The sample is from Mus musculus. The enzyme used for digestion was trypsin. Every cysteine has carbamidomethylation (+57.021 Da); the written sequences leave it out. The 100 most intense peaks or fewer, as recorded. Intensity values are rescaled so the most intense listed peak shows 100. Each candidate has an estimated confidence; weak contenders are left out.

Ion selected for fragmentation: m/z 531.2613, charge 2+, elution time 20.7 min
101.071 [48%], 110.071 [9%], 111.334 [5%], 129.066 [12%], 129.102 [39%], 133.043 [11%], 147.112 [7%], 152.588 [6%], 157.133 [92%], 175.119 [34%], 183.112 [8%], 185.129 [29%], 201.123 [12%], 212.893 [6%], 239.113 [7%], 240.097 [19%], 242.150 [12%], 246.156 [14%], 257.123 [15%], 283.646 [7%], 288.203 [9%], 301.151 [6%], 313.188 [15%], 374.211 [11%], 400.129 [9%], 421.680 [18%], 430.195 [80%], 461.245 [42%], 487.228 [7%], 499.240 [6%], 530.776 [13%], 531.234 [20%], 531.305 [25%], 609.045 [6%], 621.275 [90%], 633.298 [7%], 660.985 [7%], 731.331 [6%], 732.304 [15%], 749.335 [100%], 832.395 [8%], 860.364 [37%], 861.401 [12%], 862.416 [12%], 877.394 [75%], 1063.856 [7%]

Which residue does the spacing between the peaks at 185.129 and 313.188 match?
Gap 128.059: glutamine (Q), residue mass 128.059.

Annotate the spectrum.
y1 +R (175.12); y2 +A (246.16); y3 +Q (374.21); y4 +S (461.25); y5 +C (621.28); y6 +Q (749.34); y7 +Q (877.39); b2 +AL (185.13); b3 +Q (313.19); y6-H2O (731.33); y6-NH3 (732.30); y7-NH3 (860.36); y7-H2O++ (430.20); y8-NH3++ (487.23); a2 (157.13); LQ internal (242.15); QQ internal (257.12); imm(Q) (101.07); imm(C(cam)) (133.04)

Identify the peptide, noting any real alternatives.
ALQQCSQAR (99%)

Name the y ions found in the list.
y1, y2, y3, y4, y5, y6 and y7.

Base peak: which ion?
m/z 749.335 is due to y6, that is, the last 6 residues (QCSQAR), charge 1+.

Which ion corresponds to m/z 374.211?
m/z 374.211 is identified as y3, representing the last 3 residues (QAR), charge 1+.

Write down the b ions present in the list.
b2 and b3.